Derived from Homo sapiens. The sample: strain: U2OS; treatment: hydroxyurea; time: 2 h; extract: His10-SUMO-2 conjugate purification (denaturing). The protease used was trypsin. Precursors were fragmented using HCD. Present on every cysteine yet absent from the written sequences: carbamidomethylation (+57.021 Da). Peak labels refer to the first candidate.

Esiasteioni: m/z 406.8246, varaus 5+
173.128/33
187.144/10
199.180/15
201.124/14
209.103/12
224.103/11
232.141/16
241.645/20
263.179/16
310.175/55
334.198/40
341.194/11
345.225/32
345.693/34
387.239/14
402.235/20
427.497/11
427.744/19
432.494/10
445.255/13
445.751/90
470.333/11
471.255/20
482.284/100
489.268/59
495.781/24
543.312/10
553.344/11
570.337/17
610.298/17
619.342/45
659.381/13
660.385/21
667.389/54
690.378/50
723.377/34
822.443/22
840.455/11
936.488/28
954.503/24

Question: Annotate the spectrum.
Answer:
y2	232.14
y3	345.23
y4	482.28
y4 2+	241.65
y5	619.34
y5 2+	310.18
y6	690.38
y6 2+	345.69
y7 2+	402.24
y8 2+	445.75
y9 2+	489.27
b8	840.46
b9	954.50
b6-H2O	610.30
b7-H2O	723.38
b8-H2O	822.44
b9-H2O	936.49
int(SL-CO)	173.13
int(SL)	201.12
int(AH)	209.10
int(PSR)	341.19
int(PSRIV)	553.34
int(PSRIVN)	667.39

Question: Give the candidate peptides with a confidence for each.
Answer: ESAPSRIVNVSSLAHHLGR
Estimated probability: 99%

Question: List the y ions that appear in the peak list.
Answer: y2, y3, y4, y5, y6, y7, y8 and y9.

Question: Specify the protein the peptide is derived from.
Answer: Retinol dehydrogenase 11 (RDH11, Q8TC12), residues 166 to 184.

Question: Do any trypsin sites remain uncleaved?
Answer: Count: 1. Location: after R6.